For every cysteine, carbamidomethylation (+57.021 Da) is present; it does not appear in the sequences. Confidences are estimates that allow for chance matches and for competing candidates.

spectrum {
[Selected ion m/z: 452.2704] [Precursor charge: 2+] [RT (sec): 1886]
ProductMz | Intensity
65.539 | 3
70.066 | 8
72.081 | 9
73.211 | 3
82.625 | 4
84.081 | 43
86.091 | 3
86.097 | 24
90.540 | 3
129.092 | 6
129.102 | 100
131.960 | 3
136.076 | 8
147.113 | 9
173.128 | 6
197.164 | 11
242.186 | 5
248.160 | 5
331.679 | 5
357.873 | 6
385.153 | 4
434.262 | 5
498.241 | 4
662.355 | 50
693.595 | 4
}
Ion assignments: 147.113 y1 | 434.262 y4 | 662.355 y6 | 331.679 y6++ | 242.186 b2 | 129.102 y1-H2O | 70.066 imm(P) | 84.081 imm(K-NH3) | 86.097 imm(L/I)
Top candidate: KIPMSSIK (confidence 0.90)
Modifications: none; Elemental formula: C40H74N10O11S; Calculated monoisotopic mass: 902.5259 Da; Cleavages seen: 3 of 7; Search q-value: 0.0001; From protein: 3-oxoacyl-(Acyl-carrier-protein) synthase 2 (BATR1942_00925, A0ABM5LTI8); Organism: Bacillus atrophaeus; Precursor neutral mass: 902.526 Da; Residues the ladder does not order: K1-I2, P3-M4, S5-I7

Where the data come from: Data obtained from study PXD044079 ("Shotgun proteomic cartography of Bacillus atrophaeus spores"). This one is from Bacillus atrophaeus ATCC 9372. Sample details: strain: ATCC 9372; material: spores; extract: SDS-PAGE single band, trypsin digest. Proteins were subjected to digestion with trypsin. Acquisition was done on Q Exactive HF.